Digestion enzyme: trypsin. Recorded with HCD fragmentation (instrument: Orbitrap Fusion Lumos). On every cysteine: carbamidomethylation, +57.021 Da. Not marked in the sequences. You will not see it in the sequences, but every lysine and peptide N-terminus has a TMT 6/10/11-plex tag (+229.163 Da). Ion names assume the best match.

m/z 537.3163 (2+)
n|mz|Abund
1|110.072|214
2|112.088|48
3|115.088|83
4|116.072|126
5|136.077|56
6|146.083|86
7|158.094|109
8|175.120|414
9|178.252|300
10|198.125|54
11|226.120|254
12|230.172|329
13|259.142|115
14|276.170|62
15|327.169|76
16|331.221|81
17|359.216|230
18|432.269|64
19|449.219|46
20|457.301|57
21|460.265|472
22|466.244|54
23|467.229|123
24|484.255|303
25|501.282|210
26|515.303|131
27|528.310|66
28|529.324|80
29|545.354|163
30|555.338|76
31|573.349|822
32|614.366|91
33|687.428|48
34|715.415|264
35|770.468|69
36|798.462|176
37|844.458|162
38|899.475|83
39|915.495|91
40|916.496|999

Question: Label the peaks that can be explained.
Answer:
- 112.088: immonium R-NH3
- 158.094: y1-NH3+
- 175.120: y1+
- 198.125: internal PQ-CO
- 226.120: internal PQ
- 230.172: whole tag
- 259.142: y2-NH3+
- 276.170: y2+
- 327.169: internal PQT
- 331.221: a1+
- 359.216: b1+
- 432.269: a2+
- 460.265: b2+
- 484.255: y4-NH3+
- 501.282: y4+
- 528.310: precursor-H2O++
- 545.354: a3+
- 555.338: b3-H2O+
- 573.349: b3+
- 614.366: y5+
- 715.415: y6+
- 770.468: a5+
- 798.462: b5+

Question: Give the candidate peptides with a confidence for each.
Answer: ETLPQTR - 0.95

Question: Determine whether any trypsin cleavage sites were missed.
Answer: None.